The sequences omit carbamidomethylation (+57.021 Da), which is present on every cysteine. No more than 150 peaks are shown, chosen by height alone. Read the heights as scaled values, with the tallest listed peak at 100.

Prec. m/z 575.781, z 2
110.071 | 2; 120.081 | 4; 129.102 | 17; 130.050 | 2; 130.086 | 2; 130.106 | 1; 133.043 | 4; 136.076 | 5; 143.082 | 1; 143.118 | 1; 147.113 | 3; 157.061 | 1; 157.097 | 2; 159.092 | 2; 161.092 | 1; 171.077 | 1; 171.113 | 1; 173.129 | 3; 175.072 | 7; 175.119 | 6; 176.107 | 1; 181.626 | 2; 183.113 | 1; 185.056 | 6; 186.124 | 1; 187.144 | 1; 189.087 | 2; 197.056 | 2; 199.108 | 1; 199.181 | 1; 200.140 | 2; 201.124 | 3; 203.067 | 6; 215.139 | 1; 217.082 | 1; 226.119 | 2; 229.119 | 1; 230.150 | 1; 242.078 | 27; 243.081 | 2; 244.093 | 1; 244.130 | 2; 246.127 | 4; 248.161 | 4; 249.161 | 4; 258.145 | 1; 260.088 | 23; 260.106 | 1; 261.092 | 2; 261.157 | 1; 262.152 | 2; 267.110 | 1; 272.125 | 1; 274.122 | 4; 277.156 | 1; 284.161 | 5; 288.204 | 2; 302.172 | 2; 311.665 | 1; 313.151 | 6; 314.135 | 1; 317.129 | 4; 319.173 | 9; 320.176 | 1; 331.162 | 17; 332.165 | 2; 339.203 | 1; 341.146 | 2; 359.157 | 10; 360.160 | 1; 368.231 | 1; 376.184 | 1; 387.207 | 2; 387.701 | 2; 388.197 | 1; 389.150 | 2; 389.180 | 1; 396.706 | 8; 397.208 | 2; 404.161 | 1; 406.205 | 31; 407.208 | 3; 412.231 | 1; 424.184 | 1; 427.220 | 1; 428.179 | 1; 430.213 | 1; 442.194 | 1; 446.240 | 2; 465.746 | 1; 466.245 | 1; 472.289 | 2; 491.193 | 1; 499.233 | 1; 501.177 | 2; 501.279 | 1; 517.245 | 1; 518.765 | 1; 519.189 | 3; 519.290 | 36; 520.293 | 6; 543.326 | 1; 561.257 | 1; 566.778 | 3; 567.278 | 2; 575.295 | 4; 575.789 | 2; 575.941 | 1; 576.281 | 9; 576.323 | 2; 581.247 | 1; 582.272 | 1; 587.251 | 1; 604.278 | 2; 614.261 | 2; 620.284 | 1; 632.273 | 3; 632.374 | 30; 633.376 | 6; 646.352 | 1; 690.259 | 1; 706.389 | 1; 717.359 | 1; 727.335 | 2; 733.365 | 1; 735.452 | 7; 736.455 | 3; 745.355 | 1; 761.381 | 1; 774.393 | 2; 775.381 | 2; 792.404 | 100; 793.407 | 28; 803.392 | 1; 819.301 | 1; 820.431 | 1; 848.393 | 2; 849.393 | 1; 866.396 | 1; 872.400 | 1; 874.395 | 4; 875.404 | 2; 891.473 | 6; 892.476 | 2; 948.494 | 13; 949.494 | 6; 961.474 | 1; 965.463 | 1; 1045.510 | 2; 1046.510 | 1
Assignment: DSGVCLLSGSR
Chance of being right: 99%
PTMs: only the fixed ones
Formula: C45H79N15O18S
Calculated mass: 1149.5448 Da
Matched intensity: 77%
Bonds covered: 9 of 10
Protein match: Cation-independent mannose-6-phosphate receptor (Igf2r, A0A8C2MX50)
Location: 1853-1863
Organism: Cricetulus griseus
Neutral mass: 1149.547 Da
Order taken from the database: D1-S2
Peak identities: int(GV-CO) (129.102), int(GV-CO) 13C (130.106), imm. C(cam) (133.043), int(GV) (157.097), int(LS-CO) (173.129), a2 (175.072), y1 (175.119), int(LS-H2O) (183.113), b2-H2O (185.056), int(LS) (201.124), b2 (203.067), int(SGV-H2O) (226.119), b3-H2O (242.078), b3-H2O 13C (243.081), int(SGV) (244.130), int(CL-CO) (246.127), int(LSG) (258.145), b3 (260.088), int(VC) (260.106), b3 13C (261.092), y2 (262.152), int(CL) (274.122), int(GVC) (317.129), y3 (319.173), y3 13C (320.176), a4 (331.162), a4 13C (332.165), b4-H2O (341.146), b4 (359.157), b4 13C (360.160), int(CLL) (387.207), y7-H2O++ (387.701), y4-H2O (388.197), y4-NH3 (389.180), y7++ (396.706), y7++ 13C (397.208), int(SGVC) (404.161), y4 (406.205), y4 13C (407.208), int(GVCL) (430.213), y8++ (446.240), y9-H2O++ (465.746), y9-H2O++ 13C (466.245), a5 (491.193), b5-H2O (501.177), y5-H2O (501.279), b5 (519.189), y5 (519.290), y5 13C (520.293), p-H2O++ (566.778), p-H2O++ 13C (567.278), a6 (604.278), b6-H2O (614.261), b6 (632.273), y6 (632.374), y6 13C (633.376), a7 (717.359), b7 (745.355), y7-H2O (774.393), y7-NH3 (775.381), y7 (792.404), y7 13C (793.407), y8 (891.473), y8 13C (892.476), y9 (948.494), y9 13C (949.494)

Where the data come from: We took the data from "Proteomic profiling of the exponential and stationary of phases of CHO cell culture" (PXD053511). Derived from Cricetulus griseus. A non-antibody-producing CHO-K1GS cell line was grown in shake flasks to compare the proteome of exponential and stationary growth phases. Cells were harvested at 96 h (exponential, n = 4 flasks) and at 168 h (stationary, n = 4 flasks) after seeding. The peptides result from digestion with trypsin. Fragmentation: HCD; instrument: Orbitrap Eclipse.